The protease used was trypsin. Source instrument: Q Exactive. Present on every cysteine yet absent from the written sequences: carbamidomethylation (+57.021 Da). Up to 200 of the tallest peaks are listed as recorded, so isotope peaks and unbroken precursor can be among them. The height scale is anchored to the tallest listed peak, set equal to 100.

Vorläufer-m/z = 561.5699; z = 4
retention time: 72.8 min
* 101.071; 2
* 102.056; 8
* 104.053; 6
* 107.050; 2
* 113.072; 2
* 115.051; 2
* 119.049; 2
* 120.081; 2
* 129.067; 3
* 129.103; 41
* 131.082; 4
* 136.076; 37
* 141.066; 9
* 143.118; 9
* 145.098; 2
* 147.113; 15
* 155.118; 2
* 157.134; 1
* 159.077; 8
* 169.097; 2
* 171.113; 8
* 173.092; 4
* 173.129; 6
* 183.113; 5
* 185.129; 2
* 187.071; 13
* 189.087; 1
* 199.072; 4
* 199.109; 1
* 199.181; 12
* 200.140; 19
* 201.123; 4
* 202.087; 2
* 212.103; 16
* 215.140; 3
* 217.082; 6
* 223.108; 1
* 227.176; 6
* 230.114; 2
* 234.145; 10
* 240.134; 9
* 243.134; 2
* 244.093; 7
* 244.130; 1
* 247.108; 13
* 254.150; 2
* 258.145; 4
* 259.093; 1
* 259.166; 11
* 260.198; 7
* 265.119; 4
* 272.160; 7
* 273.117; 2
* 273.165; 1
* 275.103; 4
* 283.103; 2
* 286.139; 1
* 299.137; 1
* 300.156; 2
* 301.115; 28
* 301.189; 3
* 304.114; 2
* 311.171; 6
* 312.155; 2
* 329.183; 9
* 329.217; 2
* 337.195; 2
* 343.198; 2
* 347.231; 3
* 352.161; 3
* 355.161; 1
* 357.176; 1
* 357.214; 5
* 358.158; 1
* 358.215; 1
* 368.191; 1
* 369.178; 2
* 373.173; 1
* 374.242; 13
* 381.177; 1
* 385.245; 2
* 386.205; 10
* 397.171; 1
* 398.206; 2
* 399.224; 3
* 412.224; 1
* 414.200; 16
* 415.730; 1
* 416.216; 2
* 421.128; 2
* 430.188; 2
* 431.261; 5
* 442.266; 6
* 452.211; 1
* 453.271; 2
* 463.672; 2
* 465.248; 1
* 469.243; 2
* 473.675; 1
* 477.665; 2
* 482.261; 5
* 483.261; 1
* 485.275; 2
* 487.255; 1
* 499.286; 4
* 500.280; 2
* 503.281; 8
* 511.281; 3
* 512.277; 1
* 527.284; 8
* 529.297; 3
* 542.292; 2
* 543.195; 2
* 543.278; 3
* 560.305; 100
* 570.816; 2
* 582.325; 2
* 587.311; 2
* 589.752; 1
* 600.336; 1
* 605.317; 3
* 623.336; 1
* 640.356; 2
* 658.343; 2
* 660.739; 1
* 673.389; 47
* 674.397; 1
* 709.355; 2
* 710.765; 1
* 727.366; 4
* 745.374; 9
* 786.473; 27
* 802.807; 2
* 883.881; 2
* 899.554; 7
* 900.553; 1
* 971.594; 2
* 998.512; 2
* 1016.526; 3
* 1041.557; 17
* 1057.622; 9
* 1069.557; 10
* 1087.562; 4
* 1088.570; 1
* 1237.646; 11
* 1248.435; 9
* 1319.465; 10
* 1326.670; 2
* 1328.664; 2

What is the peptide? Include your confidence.
AKELSESLGTAVSAILLGENIK - secure

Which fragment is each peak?
673.389 -> y(6), 129.103 -> y(1)-H2O, 301.115 -> internal-GEN, 786.473 -> y(7), 200.140 -> b(2), 414.200 -> internal-LGEN, 212.103 -> internal-GTA-H2O, 147.113 -> y(1), 374.242 -> y(3), 1069.557 -> b(11)-H2O, 745.374 -> b(7), 1057.622 -> y(10), 329.183 -> b(3), 240.134 -> internal-SLG-H2O, 102.056 -> imm. E, 503.281 -> y(4), 260.198 -> y(2), 899.554 -> y(8), 272.160 -> internal-LGT, 311.171 -> b(3)-H2O, 442.266 -> b(4), 183.113 -> b(2)-NH3, 357.214 -> y(3)-NH3, 727.366 -> b(7)-H2O, 258.145 -> internal-SLG, 1087.562 -> b(11), 529.297 -> b(5), 1016.526 -> b(10), 543.278 -> y(5)-NH3, 301.189 -> a(3), 385.245 -> internal-SAIL, 300.156 -> internal-LGE, 254.150 -> internal-LGT-H2O, 304.114 -> internal-SES, 542.292 -> y(5)-H2O, 658.343 -> b(6), 312.155 -> b(3)-NH3, 230.114 -> internal-GTA, 343.198 -> internal-LGTA, 337.195 -> y(6)++, 485.275 -> y(4)-H2O, 998.512 -> b(10)-H2O, 283.103 -> internal-GEN-H2O, 357.176 -> internal-ENI, 512.277 -> b(5)-NH3, 358.215 -> y(3)-NH3 M+1, 273.165 -> internal-LGT M+1, 1088.570 -> b(11) M+1, 674.397 -> y(6) M+1, 900.553 -> y(8) M+1

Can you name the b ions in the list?
b2, b3, b4, b5, b6, b7, b10 and b11.

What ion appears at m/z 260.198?
The peak at m/z 260.198 is assigned to y(2), which represents the last 2 residues (IK), charge 1+.